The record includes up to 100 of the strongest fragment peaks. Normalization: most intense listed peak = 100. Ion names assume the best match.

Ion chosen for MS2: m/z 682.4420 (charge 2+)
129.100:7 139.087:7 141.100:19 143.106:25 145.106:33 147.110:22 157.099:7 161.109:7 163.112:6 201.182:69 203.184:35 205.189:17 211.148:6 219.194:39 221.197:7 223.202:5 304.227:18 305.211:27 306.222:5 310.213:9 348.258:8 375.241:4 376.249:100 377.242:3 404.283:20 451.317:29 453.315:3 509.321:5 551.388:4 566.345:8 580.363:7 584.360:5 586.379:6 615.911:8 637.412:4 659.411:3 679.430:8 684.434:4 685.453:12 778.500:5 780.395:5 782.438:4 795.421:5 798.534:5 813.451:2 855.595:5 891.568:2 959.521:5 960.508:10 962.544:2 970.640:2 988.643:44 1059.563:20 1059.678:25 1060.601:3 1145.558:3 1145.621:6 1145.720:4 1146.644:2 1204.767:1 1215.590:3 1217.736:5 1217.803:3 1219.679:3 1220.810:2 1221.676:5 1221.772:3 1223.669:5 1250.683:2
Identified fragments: y2+ (566.345) | y3+ (679.430) | y4+ (778.500) | y5+ (891.568) | y6+ (988.643) | b1+ (376.249) | b3+ (586.379) | b4+ (685.453) | b5+ (798.534) | b6++ (615.911) | y6-H2O+ (970.640) | a1+ (348.258) | internal-PLV (310.213) | internal-PLVLK(itraq8) (855.595) | cleaved tag (305.211)
Shortlist:
1) (itraq8)-APLVLK(itraq8)D	very strong
Theoretical neutral mass: 1362.8696 Da | Precursor mass error: -0.1 ppm | Bonds covered: 6 of 6 | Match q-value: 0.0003 | Source protein: Parkinson disease protein 7 (PARK7, Q99497)

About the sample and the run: Species sampled: Homo sapiens. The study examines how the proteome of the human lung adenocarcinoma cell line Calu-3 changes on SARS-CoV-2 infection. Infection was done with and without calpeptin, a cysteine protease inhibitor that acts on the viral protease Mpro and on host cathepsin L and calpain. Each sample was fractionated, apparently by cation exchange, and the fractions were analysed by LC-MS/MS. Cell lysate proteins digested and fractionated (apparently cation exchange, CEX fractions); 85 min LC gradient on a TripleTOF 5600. Sample conditions: strain: Calu-3; material: cells. Proteolysis: trypsin. For these measurements the instrument was TripleTOF 5600.